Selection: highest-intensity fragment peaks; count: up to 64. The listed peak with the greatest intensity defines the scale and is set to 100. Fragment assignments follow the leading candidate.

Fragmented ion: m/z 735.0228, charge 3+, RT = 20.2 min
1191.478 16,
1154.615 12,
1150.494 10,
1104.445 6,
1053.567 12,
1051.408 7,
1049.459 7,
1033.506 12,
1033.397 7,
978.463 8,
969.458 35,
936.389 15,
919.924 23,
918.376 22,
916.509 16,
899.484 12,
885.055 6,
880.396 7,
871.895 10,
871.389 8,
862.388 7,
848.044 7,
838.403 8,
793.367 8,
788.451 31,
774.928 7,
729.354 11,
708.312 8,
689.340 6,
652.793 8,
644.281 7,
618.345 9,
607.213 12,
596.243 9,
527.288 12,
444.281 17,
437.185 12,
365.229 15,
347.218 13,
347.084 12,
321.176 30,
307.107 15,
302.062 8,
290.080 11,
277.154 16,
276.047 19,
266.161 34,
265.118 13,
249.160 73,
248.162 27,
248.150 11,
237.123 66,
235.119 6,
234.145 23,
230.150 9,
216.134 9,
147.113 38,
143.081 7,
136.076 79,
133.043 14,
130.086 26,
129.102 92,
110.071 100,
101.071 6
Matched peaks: y1 = 147.113, y2 = 248.162, y4 = 444.281, y6 = 618.345, y8 = 788.451, y9 = 916.509, y10 = 1053.567, y10++ = 527.288, y11 = 1154.615, y16++ = 919.924, y17++ = 969.458, y18++ = 1033.506, y18+++ = 689.340, b2 = 266.161, b3 = 365.229, b8 = 1049.459, b9 = 1150.494, b10++ = 644.281, b11++ = 708.312, b13++ = 793.367, b15++ = 880.396, b17++ = 978.463, y1-H2O = 129.102, y1-NH3 = 130.086, y2-H2O = 230.150, y9-NH3 = 899.484, b2-H2O = 248.150, b3-H2O = 347.218, b15-H2O++ = 871.389, parent-NH3+++ = 729.354, Imm-Q = 101.071, Imm-H = 110.071, Imm-Y = 136.076, b15-H2O++ M+1 = 871.895
Best match: HKVYAC(cys)EVTHQGLSSPVTK
Probability: 0.85
Mods: cysteinylation on C6 | Calculated monoisotopic mass: 2202.0562 Da | Precursor error: -4.3 ppm | Intensity explained: 61% | Backbone bonds with an ion: 11 of 18 | Precursor neutral mass: 2202.047 Da | Stretches of unproven order: Y4-V8, G12-L13, P16-V17

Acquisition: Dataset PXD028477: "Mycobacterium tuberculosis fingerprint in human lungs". Organisms in this study: Homo sapiens and Mycobacterium tuberculosis H37Rv. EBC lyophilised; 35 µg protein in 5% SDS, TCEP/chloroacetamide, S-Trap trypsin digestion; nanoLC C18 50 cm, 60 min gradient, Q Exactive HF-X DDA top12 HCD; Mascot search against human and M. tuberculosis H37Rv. Experimental condition: material: exhaled breath condensate; extract: total protein, trypsin digest. The sample was digested using trypsin. The data come from Q Exactive HF-X.